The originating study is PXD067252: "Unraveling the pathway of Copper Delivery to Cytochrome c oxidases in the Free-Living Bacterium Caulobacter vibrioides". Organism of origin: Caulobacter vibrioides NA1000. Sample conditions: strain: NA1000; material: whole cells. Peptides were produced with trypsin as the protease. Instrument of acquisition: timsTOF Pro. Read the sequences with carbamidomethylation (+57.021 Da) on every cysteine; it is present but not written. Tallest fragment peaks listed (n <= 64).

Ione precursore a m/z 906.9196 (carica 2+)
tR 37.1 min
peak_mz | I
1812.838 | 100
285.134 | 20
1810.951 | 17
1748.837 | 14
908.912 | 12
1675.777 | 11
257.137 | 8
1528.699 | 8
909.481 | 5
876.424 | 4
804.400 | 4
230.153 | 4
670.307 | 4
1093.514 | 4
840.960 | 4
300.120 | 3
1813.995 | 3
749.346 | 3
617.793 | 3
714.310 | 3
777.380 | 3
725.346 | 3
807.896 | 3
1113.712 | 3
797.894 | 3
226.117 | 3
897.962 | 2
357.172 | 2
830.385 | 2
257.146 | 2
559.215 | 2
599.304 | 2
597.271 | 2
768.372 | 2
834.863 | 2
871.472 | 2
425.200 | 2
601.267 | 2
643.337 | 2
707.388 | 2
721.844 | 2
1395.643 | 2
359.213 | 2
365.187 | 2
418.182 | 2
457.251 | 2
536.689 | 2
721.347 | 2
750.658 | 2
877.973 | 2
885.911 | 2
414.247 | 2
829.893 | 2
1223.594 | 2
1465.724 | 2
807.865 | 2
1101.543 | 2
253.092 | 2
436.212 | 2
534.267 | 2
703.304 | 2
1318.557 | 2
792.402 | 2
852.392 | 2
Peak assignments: 365.187: y3 +AM[+15.9949]K; 714.310: y6 +YDA; 1528.699: y14; 1675.777: y15 +F; 285.134: b2 +HF; 768.372: b7; 257.137: a2; 1812.838: p
First choice: HFPTGEVMSIYDAAM[+15.9949]K
Assignment confidence: highly likely
Mods: oxidation on M15 | Molecular formula: C80H121N19O25S2 | Explained intensity: 47% | Bond coverage: 5 of 15 | Taxon: Caulobacter vibrioides | Precursor neutral mass: 1811.825 Da | Residues the ladder does not order: P3-V7, M8-I10, Y11-A13, A14-K16